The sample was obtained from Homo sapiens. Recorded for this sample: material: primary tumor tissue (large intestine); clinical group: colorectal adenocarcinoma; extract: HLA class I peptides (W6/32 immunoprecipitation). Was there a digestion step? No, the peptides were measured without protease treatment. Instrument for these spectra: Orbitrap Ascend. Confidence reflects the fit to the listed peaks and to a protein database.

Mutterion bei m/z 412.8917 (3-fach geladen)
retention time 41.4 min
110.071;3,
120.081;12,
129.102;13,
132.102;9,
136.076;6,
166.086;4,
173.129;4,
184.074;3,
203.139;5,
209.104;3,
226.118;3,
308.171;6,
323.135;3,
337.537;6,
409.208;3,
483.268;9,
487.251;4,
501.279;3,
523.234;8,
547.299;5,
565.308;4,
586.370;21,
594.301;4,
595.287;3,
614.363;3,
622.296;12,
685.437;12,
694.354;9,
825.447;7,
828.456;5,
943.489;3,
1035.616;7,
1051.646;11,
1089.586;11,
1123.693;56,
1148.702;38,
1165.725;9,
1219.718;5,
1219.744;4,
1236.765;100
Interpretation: REKSIVDDKF
Match confidence: 0.90
Formula: C54H89N15O18; Theoretical neutral mass: 1235.6510 Da; Precursor mass error: +1.8 ppm; Intensity explained: 15%; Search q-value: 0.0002; From protein: U3 small nucleolar ribonucleoprotein protein MPP10 (MPHOSPH10, O00566); Location: 195-204; Taxon: Homo sapiens; Order not shown by the fragments: R1-S4, V6-D7
Fragment annotation:
| m/z | ion |
|---|---|
| 120.081 | F immonium |
| 166.086 | y1+ |
| 409.208 | y3+ |
| 483.268 | b4-H2O+ |
| 501.279 | b4+ |
| 586.370 | a5+ |
| 614.363 | b5+ |
| 828.456 | b7+ |
| 943.489 | b8+ |